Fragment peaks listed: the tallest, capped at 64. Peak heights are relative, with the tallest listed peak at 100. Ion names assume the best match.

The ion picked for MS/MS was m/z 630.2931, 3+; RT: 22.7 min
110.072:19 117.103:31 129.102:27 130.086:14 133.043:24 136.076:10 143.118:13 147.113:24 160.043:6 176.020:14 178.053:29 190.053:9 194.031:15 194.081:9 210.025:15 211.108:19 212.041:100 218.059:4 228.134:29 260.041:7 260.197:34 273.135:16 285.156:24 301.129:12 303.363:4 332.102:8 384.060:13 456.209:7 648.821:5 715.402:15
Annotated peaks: 260.197: y2, 228.134: b2, 129.102: y1-18, 133.043: imm C(cam), 285.156: b3, 147.113: y1, 211.108: b2-17, 715.402: y6, 130.086: y1-17, 332.102: int. C[+57.0215]GN, 456.209: int. PKDD
Putative peptide: VQGIC[+57.0215]GNC[+57.0215]NGNPKDDLK (probable, 90%)
Chemical formula: C75H125N25O28S2
Precursor mass error: +0.4 ppm
Explained intensity: 40%
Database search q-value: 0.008

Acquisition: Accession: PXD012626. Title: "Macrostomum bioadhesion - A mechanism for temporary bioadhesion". The sample was taken from Macrostomum lignano. Sample details: strain: DV1; material: adhesive footprints. The peptides come from proteins digested with trypsin. Spectra were acquired by HCD fragmentation; the instrument was Q Exactive.